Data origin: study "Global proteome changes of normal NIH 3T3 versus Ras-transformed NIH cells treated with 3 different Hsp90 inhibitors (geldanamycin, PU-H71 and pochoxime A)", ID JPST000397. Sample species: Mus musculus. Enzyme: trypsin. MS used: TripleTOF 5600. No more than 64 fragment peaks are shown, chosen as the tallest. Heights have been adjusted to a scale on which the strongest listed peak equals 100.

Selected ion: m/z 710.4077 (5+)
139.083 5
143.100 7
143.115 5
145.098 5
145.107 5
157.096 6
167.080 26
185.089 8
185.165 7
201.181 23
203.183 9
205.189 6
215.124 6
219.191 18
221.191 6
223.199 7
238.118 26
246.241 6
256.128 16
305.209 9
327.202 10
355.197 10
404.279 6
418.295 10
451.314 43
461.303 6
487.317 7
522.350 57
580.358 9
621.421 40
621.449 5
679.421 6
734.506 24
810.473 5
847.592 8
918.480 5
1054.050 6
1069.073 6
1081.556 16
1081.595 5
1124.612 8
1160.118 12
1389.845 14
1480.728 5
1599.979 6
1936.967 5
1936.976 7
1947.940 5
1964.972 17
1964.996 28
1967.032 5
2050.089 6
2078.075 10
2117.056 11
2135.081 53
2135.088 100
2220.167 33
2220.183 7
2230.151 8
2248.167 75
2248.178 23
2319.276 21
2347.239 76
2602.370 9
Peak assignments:
451.31,y1+ +K(+304.21)
522.35,y2+ +A
621.42,y3+ +V
734.51,y4+ +I
847.59,y5+ +L
679.42,b3+ +(+304.21)-RAF
1081.56,b7+
918.48,b13++
1964.97,b14+ +E
2078.08,b15+ +L
2135.09,b16+ +G
2248.17,b17+ +L
2347.24,b18+ +V
2602.37,b21+ +PSA
1480.73,b10-NH3+
1947.94,b14-NH3+
2117.06,b16-H2O+
2230.15,b17-H2O+
1936.98,a14+
2220.17,a17+
238.12,PSA-H2O internal
256.13,PSA internal
355.20,VPSA internal
ID: (+304.21)-RAFSEADMERPLQELGLVPSAVLIVAK(+304.21)
Chance of being right: 99%
Chemical formula: C145[13C]14H267N41[15N]2O45S
Monoisotopic mass: 3547.0057 Da
Mass error: -1.0 ppm
Backbone bonds with an ion: 14 of 26
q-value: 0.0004
Protein match: UBX domain-containing protein 1 (Ubxn1, Q922Y1)
Protein positions: 267-293
Stretches of unproven order: R1-F3, S4-D7, M8-Q13, P19-A21